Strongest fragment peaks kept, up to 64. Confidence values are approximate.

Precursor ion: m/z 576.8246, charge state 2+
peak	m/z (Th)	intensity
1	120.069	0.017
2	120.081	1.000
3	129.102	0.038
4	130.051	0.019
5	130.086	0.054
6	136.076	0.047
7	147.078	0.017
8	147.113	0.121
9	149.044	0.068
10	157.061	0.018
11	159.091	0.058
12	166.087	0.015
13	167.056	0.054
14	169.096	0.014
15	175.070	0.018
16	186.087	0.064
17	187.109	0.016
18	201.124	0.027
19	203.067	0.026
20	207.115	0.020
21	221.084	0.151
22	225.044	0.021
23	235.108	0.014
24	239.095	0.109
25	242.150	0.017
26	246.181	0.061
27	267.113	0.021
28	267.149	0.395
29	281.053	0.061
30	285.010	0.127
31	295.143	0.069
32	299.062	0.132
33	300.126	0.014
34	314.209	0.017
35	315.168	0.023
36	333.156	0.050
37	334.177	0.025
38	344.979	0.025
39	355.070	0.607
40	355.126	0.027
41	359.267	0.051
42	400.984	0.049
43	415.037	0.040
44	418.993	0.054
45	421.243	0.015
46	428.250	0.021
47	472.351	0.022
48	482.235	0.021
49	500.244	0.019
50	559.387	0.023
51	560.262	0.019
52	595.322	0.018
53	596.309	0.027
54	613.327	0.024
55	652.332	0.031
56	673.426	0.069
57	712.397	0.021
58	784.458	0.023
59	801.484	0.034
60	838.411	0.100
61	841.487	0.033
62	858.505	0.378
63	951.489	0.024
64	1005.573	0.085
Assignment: FFGQNSLLVK (very high, 99%)
Formula: C55H85N13O14 | Theoretical neutral mass: 1151.6339 Da | Matched intensity: 54% | Bonds covered: 9 of 9 | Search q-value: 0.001 | Source protein: Sucrase-isomaltase, intestinal (SI, P14410) | Protein's organism: Homo sapiens | Measured neutral mass: 1151.635 Da | Specificity: one end was not made by the enzyme
Marked peaks: imm. F 120.081 | y1-H2O 129.102 | y1-NH3 130.086 | y1 147.113 | internal GQ 186.087 | internal SL 201.124 | y2 246.181 | a2 267.149 | b2 295.143 | internal SLL 314.209 | internal NSL 315.168 | internal FGQ 333.156 | y3 359.267 | y8-NH3++ 421.243 | internal NSLL 428.250 | y4 472.351 | y5 559.387 | y6 673.426 | y7-NH3 784.458 | y7 801.484 | y8 858.505 | y9 1005.573

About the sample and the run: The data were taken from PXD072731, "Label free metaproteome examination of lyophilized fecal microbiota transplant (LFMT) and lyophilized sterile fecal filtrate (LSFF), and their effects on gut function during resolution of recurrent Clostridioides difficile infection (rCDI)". In terms of species, the sample is from Homo sapiens. Digested with trypsin. Recorded with HCD fragmentation (instrument: Orbitrap Exploris 480).